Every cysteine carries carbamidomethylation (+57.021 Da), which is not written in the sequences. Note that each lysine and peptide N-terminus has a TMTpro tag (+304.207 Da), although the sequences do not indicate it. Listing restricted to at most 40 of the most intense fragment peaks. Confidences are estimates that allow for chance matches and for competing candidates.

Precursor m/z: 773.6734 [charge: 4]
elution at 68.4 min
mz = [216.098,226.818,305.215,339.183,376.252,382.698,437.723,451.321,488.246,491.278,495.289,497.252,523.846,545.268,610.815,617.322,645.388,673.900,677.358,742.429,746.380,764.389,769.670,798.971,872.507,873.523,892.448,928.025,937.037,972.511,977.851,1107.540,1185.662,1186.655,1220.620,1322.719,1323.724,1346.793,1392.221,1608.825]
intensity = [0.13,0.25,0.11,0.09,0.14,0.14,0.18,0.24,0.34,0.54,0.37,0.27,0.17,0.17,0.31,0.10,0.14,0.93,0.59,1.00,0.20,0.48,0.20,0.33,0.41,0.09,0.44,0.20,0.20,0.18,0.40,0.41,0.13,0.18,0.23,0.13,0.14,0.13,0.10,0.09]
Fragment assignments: 216.098 = int SQ | 305.215 = intact tag | 376.252 = b1 | 451.321 = y1 | 491.278 = b2 | 495.289 = y7³⁺ | 523.846 = y3²⁺ | 645.388 = y5²⁺ | 673.900 = y6²⁺ | 677.358 = b3 | 742.429 = y7²⁺ | 746.380 = b4-H2O | 764.389 = b4 | 798.971 = y8²⁺ | 872.507 = y9²⁺ | 892.448 = b5 | 928.025 = y10-NH3²⁺ | 1107.540 = b7 | 1220.620 = b8 | 1346.793 = y6 | 1608.825 = b11
Top hit: ADWSQTNIQFLHGNEYKK
Confidence in the match: 99%
Modified residues: only the fixed ones | Molecular formula: C122[13C]21H218N30[15N]6O39 | Calculated mass: 3090.6709 Da | Precursor mass error: -2.1 ppm | Backbone bonds with an ion: 14 of 17 | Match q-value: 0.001 | From protein: Putative membrane protein (Bd3258, Q6MIA8) | Protein's organism: Bdellovibrio bacteriovorus | Peptide ends: one end was not made by the enzyme

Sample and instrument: Protease used: trypsin. Run on Orbitrap Fusion Lumos.